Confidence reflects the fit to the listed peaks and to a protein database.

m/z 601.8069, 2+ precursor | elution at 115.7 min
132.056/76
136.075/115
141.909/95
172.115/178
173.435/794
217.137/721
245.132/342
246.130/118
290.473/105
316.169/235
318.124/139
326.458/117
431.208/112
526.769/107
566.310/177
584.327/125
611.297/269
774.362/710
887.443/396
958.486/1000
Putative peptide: MLALYYLC[Carbamidomethyl]R
Posterior probability: 0.99
Other candidates: none
Molecular formula: C55H87N13O13S2; Intensity explained: 68%; Organism: Mus musculus
Peaks accounted for: 611.297: y4, 774.362: y5, 887.443: y6, 958.486: y7, 245.132: b2, 316.169: b3, 318.124: y2-NH3, 431.208: y3-NH3, 217.137: a2, 136.075: immonium Y

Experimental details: This sample is of Mus musculus origin. The sample: material: testis lysate; treatment: SLX/SLXL1 antibody immunoprecipitation. Digested with trypsin. The data were collected using HCD fragmentation.